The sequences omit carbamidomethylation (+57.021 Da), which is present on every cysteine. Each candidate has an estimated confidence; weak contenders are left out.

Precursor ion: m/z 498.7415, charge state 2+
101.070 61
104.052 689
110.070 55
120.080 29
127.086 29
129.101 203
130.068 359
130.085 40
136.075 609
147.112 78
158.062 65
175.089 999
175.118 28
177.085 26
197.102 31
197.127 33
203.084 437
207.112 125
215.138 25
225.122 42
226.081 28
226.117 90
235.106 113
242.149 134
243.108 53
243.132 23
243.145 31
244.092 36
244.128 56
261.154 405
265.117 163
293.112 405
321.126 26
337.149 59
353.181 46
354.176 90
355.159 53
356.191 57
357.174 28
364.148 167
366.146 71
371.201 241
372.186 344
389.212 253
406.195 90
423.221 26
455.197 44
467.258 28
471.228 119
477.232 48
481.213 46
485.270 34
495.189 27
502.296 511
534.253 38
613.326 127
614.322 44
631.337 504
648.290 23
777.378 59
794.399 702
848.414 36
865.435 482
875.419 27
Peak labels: 147.11 y1, 261.15 y2, 389.21 y3, 502.30 y4, 631.34 y5, 794.40 y6, 865.44 y7, 203.08 b2, 366.15 b3, 495.19 b4, 129.10 y1-H2O, 130.09 y1-NH3, 243.15 y2-H2O, 244.13 y2-NH3, 371.20 y3-H2O, 372.19 y3-NH3, 485.27 y4-NH3, 613.33 y5-H2O, 777.38 y6-NH3, 848.41 y7-NH3, 175.09 a2, 207.11 internal AY-CO, 215.14 internal EI-CO, 225.12 internal EI-H2O, 235.11 internal AY, 242.15 internal IQ, 243.11 internal QN, 243.13 internal EI, 265.12 internal YE-CO, 293.11 internal YE, 356.19 internal IQN, 364.15 internal AYE, 406.20 internal YEI, 477.23 internal AYEI, 534.25 internal YEIQ, 101.07 Q immonium, 104.05 M immonium, 136.08 Y immonium
Ranking:
1. MAYEIQNK (99%)
Theoretical neutral mass: 995.4746 Da
Precursor error: -6.2 ppm
Bond coverage: 7 of 7
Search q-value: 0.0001
Protein match: Small ribosomal subunit protein bS6 (rpsF, A5FE77)
Location: 48-55
Residues whose order the peaks leave open: none

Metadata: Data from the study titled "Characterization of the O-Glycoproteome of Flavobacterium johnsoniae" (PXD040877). The sample comes from Flavobacterium johnsoniae UW101. The sample: strain: UW101; material: soluble fraction; extract: SDS-PAGE gel bands, trypsin digest. Enzyme: trypsin. Source instrument: Orbitrap Fusion Lumos.